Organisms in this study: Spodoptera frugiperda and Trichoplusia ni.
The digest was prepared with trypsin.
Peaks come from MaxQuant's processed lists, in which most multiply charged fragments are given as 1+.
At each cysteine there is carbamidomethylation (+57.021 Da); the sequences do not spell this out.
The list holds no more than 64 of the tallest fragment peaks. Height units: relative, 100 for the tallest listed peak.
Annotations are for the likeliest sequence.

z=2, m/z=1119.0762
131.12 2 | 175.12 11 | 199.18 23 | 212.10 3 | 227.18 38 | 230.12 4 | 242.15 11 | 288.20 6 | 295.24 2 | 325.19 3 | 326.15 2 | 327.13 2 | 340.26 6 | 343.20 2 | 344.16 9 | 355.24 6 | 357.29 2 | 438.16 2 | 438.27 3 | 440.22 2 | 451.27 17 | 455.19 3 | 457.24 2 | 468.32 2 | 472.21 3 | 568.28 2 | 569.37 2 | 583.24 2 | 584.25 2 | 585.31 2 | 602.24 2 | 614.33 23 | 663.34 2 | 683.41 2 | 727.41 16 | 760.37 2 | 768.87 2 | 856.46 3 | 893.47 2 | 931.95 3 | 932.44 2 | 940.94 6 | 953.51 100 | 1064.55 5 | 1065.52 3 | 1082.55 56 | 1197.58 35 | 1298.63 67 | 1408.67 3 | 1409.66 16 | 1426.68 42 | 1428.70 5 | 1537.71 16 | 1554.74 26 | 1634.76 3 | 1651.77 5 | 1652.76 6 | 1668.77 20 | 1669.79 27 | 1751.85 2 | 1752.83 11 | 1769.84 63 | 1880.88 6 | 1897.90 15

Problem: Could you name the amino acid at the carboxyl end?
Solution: R, arginine.

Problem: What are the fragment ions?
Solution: y1 = 175.12, a2 = 199.18, internal QT-18 = 212.10, b2 = 227.18, internal QT = 230.12, internal IQ = 242.15, y2 = 288.20, internal IQT-18 = 325.19, internal QTN-18 = 326.15, b3 = 340.26, internal IQT = 343.20, internal QTN = 344.16, internal LIQ = 355.24, internal LYY = 440.22, y3 = 451.27, internal IQTN = 457.24, b4 = 468.32, internal QTNQ = 472.21, b5 = 569.37, y4 = 614.33, b6 = 683.41, y5 = 727.41, y12-18^2 = 768.87, y6 = 856.46, y15-17^2 = 940.94, y7 = 953.51, y8-18 = 1064.55, y8-17 = 1065.52, y8 = 1082.55, y9 = 1197.58, y10 = 1298.63, y11-18 = 1408.67, y11-17 = 1409.66, y11 = 1426.68, y12-17 = 1537.71, y12 = 1554.74, y13-17 = 1651.77, y13 = 1668.77, y14-17 = 1752.83, y14 = 1769.84, y15-17 = 1880.88, y15 = 1897.90

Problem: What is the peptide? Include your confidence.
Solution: ILIQTNQQTDEPELYYLR
Probability correct: 99%

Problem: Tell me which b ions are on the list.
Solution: b2, b3, b4, b5 and b6.

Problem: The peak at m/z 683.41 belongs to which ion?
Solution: m/z 683.41, ion b6, the first 6 residues (ILIQTN), charge 1+.

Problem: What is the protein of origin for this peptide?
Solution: Uridine kinase (LOC118272745, A0A9R0DLR8, Spodoptera frugiperda), residues 440 to 457; it is shared, with other genes numbering 2.

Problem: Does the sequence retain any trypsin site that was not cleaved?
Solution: No, none.